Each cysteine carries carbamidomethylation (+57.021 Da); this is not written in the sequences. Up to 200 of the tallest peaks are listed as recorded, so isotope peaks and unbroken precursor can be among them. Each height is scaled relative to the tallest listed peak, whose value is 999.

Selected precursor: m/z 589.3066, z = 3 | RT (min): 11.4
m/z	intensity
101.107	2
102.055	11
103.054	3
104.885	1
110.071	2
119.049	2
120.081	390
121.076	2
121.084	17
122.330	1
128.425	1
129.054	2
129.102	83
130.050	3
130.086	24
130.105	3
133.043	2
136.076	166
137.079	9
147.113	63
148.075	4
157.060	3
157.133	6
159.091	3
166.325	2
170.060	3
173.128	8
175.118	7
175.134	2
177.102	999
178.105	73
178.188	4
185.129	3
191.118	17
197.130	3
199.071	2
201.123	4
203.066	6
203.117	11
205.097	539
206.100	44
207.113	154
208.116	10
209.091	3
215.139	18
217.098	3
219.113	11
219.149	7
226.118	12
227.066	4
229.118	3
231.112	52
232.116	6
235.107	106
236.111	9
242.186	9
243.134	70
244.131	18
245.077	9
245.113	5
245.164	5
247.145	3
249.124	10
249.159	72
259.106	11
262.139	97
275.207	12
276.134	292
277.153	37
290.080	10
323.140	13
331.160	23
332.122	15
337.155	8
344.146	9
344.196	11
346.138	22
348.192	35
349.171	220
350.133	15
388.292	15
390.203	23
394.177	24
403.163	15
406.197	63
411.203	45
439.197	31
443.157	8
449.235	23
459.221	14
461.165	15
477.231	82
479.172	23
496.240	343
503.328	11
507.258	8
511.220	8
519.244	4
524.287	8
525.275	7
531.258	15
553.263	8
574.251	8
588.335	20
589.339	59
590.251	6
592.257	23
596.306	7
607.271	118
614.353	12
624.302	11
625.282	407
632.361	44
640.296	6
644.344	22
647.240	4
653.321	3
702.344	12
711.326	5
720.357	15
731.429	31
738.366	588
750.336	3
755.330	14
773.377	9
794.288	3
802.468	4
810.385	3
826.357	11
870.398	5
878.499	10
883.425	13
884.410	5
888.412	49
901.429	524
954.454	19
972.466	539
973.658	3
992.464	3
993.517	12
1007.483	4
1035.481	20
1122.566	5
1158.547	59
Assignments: 147.113 y(1) +K, 275.207 y(2) +K, 388.292 y(3) +L, 632.361 y(5) +ED, 731.429 y(6) +V, 878.499 y(7) +F, 993.517 y(8) +D, 1122.566 y(9) +E, 242.186 b(2) +KL, 531.258 b(4) +CE, 644.344 b(5) +L, 888.412 b(7) +ED, 1035.481 b(8) +F, 129.102 y(1)-H2O, 130.086 y(1)-NH3, 614.353 y(5)-H2O, 870.398 b(7)-H2O, 101.107 a(1), 1007.483 a(8), 102.055 immonium E, 120.081 immonium F, 133.043 immonium C(cam), 121.084 immonium F iso1, 130.105 y(1)-H2O iso1
Candidate: KLCELEDFVEDLKK
Probability correct: 0.90
Modifications: only the fixed ones | Calculated mass: 1764.8968 Da | Bonds covered: 10 of 13 | Residues whose order the peaks leave open: K1-L2, C3-E4, E10-D11

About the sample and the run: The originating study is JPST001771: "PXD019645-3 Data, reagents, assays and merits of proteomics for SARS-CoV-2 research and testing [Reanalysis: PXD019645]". Conditions of this sample: material: cells. Cleaved with trypsin. Data were collected on Orbitrap Fusion Lumos.